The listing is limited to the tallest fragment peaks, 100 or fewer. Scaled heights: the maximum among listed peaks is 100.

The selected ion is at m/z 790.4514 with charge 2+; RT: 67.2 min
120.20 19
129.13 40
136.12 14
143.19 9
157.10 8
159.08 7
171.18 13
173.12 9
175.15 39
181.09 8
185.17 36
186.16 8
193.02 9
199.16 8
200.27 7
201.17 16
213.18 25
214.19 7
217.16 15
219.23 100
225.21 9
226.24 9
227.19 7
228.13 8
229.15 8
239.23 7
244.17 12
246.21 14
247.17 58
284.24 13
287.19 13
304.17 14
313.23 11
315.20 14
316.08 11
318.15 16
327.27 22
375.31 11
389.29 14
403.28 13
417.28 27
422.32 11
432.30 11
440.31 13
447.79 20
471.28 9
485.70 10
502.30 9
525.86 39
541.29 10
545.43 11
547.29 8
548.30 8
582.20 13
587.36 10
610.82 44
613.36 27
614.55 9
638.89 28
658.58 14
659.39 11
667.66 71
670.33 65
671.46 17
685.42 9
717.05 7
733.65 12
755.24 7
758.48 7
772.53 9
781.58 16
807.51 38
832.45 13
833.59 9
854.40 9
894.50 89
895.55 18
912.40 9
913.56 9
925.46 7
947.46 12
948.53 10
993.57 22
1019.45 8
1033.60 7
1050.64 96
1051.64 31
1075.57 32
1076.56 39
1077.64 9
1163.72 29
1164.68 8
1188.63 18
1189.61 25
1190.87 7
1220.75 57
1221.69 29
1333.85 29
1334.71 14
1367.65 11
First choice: FVLGLGVSHGPLVER
Match confidence: high
Formula: C73H118N20O19 | Theoretical neutral mass: 1578.8882 Da | Precursor error: +0.0 ppm | Intensity explained: 56% | Protein match: Luciferase-like domain-containing protein (MSMEI_0725, I7F6J0) | Organism: Mycolicibacterium smegmatis | Precursor neutral mass: 1578.888 Da | Order not shown by the fragments: P11-L12
Fragment matches:
ion	m/z
y(1)-H2O	157.10
y(1)	175.15
a(2)	219.23
b(2)	247.17
y(2)-NH3	287.19
y(2)	304.17
a(4)	389.29
y(3)	403.28
b(4)	417.28
y(8) 2+	447.79
a(5)	502.30
y(10) 2+	525.86
b(6)	587.36
y(12) 2+	610.82
y(5)	613.36
y(5) 13C	614.55
y(13) 2+	667.66
y(6)	670.33
y(6) 13C	671.46
y(14) 2+	717.05
precursor-H2O 2+	781.58
y(7)	807.51
y(8)	894.50
y(8) 13C	895.55
y(9)	993.57
y(10)-NH3	1033.60
y(10)	1050.64
y(10) 13C	1051.64
y(11)	1163.72
y(11) 13C	1164.68
y(12)	1220.75
y(12) 13C	1221.69
y(13)	1333.85
y(13) 13C	1334.71

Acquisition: The specimen is from Mycolicibacterium smegmatis. Recorded for this sample: material: whole cells; medium: Middlebrook 7H9; time: mid-exponential phase (OD600 0.8); genotype: wild type. Peptides were produced with trypsin as the protease. Mass spectrometer used: Orbitrap Fusion. Fragment masses are of low resolution, good to about 0.5 m/z.